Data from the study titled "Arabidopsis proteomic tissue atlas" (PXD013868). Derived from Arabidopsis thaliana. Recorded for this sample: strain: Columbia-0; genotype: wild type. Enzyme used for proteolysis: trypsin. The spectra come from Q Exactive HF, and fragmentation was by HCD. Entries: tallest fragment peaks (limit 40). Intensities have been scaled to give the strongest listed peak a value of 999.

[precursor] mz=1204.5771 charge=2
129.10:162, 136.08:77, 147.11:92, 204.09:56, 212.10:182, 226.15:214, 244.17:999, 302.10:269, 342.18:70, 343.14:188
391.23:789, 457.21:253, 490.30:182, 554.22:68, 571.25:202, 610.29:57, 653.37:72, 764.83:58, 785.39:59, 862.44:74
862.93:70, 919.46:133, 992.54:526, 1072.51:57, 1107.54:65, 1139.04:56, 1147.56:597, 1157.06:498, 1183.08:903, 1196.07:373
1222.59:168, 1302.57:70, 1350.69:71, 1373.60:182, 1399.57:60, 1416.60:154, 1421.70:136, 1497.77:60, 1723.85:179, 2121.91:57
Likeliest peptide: (+43.01)-APMIDNPEFKDDPELYVFPK (confidence 80%)
Neutral mass: 2407.140 Da
Fragment annotation: 147.11 y1, 244.17 y2, 391.23 y3, 490.30 y4, 653.37 y5, 992.54 y8, 1222.59 y10, 1350.69 y11, 1497.77 y12, 1723.85 y14, 862.44 y14++, 919.46 y15++, 1147.56 y19++, 212.10 b2, 343.14 b3, 571.25 b5, 1416.60 b12, 129.10 y1-H2O, 226.15 y2-H2O, 1139.04 y19-NH3++, 1399.57 b12-NH3, 1196.07 precursor-NH3++, 342.18 internal PMI, 457.21 internal PMID, 136.08 immonium Y